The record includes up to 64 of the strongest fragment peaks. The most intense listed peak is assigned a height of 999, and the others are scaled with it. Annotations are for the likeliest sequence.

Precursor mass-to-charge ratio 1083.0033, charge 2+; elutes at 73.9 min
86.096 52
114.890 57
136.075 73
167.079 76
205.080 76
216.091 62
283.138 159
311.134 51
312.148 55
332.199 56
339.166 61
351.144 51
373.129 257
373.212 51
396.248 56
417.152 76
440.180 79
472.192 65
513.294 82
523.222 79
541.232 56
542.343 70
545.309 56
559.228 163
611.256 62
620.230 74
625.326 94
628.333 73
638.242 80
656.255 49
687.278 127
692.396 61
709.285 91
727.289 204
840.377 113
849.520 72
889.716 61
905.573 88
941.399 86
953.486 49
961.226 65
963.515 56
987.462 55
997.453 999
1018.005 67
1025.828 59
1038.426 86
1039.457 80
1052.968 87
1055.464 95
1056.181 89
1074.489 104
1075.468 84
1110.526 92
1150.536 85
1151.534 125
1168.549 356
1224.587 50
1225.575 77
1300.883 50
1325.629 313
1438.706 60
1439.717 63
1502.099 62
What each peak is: 373.13 is y(3) +HGC[+57.0215]; 472.19 is y(4) +V; 559.23 is y(5) +S; 687.28 is y(6) +Q; 997.45 is y(9) +PNV; 1110.53 is y(10) +I; 1224.59 is y(11) +N; 1325.63 is y(12) +T; 1438.71 is y(13) +I; 311.13 is b(2) +YF; 440.18 is b(3) +E; 541.23 is b(4) +T; 656.26 is b(5) +D; 727.29 is b(6) +A; 840.38 is b(7) +I; 1055.46 is b(9) +TN; 1168.55 is b(10) +I; 523.22 is b(4)-H2O; 638.24 is b(5)-H2O; 709.29 is b(6)-H2O; 1038.43 is b(9)-NH3; 1150.54 is b(10)-H2O; 1151.53 is b(10)-NH3; 1074.49 is precursor-NH3^2; 625.33 is int. PNVQSV; 86.10 is immonium L/I; 136.08 is immonium Y; 1439.72 is y(13) 13C
Assignment: YFETDAITNIPNVQSVHGC[+57.0215]
Confidence in the match: confident, 99%
Elemental formula: C94H141N25O32S; Mass error: +1.2 ppm; Share of listed intensity explained: 62%; Cleavages seen: 13 of 18; Protein match: Nitrous-oxide reductase (nosZ, I3R9L6); Position in protein: 201-219; Species: Haloferax mediterranei; Precursor neutral mass: 2163.992 Da; Specificity: one end was not made by the enzyme; Residues whose order the peaks leave open: Y1-F2, P11-V13, H17-C19

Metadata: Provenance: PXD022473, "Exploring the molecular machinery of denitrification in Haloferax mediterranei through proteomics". Taxonomy: Haloferax mediterranei ATCC 33500. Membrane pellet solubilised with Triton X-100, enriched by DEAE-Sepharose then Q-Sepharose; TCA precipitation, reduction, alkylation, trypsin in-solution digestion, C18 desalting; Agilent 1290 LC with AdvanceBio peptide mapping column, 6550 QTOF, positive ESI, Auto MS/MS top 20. Sample details: strain: R-4 (ATCC 33500); material: membrane fraction (detergent micelles); genotype: wild type; treatment: anaerobic with 50 mM nitrate (denitrifying); time: 6 days anaerobic incubation; medium: 20% salt water with 0.5% yeast extract; extract: Triton X-100 solubilised membrane proteins; method: reversed-phase peptide LC, positive ESI QTOF, Auto MS/MS. Digestion: trypsin. These are CID spectra.